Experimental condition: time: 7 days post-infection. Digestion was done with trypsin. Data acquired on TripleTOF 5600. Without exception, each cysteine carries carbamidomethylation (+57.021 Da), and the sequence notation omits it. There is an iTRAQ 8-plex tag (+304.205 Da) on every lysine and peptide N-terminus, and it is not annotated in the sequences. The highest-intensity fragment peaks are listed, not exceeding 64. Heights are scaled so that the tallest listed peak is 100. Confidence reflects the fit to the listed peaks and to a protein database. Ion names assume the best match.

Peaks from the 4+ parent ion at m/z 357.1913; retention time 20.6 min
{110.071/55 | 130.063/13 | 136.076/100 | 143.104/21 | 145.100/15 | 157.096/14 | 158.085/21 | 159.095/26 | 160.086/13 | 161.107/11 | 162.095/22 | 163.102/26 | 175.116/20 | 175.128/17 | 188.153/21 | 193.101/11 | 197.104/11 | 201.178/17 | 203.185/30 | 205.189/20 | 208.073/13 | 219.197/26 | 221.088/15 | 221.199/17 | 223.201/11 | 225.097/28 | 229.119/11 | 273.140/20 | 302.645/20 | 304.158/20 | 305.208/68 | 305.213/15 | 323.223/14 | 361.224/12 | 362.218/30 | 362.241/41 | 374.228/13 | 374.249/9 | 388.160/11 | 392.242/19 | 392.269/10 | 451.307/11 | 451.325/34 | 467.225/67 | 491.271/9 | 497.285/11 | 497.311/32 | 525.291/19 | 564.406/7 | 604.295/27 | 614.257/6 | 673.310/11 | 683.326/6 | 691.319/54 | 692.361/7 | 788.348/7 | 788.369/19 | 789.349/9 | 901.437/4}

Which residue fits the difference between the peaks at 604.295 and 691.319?
They sit 87.024 apart, and that matches serine (S) (residue mass 87.032).

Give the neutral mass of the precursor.
The calculation (m/z − 1.00728) × 4 returns 1424.736 Da.

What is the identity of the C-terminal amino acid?
Arginine, i.e. R.

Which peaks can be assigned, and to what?
175.12 -> y1, 304.16 -> y2, 467.23 -> y3, 604.30 -> y4, 302.65 -> y4 2+, 691.32 -> y5, 788.37 -> y6, 901.44 -> y7, 362.24 -> b1, 525.29 -> b2, 673.31 -> y5-H2O, 497.31 -> a2, 388.16 -> internal SHY, 614.26 -> internal PSHYE, 110.07 -> imm H, 136.08 -> imm Y, 305.21 -> tag ion

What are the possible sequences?
GYLPSHYER
Match confidence: 0.99

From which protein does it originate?
MPN domain-containing protein (PRPF8, A0ABI8AJX8), residues 2285 to 2293.

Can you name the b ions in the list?
b1 and b2.

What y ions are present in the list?
y1, y2, y3, y4, y5, y6 and y7.

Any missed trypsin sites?
None.